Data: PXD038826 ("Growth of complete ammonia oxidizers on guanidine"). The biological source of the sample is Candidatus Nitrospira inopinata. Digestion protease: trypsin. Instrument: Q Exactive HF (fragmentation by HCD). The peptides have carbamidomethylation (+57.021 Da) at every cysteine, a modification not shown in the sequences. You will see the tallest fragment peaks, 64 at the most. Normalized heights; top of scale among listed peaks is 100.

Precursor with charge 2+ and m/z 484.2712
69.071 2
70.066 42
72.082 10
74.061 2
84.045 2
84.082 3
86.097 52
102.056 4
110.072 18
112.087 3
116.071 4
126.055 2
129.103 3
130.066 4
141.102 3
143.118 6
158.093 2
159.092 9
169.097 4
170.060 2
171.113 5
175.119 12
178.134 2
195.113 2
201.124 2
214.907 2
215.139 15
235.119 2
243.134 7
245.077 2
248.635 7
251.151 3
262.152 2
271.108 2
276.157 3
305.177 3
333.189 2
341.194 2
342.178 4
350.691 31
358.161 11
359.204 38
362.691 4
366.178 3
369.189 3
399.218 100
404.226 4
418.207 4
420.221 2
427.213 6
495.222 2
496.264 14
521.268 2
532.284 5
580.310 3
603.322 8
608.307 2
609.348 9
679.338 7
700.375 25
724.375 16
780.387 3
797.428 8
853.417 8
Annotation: 175.119 y1+ +R | 333.189 y3+ +TG | 404.226 y4+ +A | 532.284 y5+ +Q | 603.322 y6+ +A | 700.375 y7+ +P | 350.691 y7++ | 797.428 y8+ +P | 399.218 y8++ | 171.113 b2+ +VA | 158.093 y1-NH3+ | 342.178 y7-NH3++ | 143.118 a2+ | 141.102 AP-CO internal | 169.097 AP internal | 195.113 PP internal | 70.066 immonium P | 72.082 immonium V | 74.061 immonium T | 84.045 immonium Q-NH3 | 112.087 immonium R-NH3
Possible identities:
1) VAPPAQATGR: secure
Elemental formula: C41H70N14O13 | Calculated monoisotopic mass: 966.5247 Da | Mass error: +3.3 ppm | Bond coverage: 7 of 9 | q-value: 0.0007 | Protein's organism: Candidatus Nitrospira | Order not shown by the fragments: V1-A2, T8-G9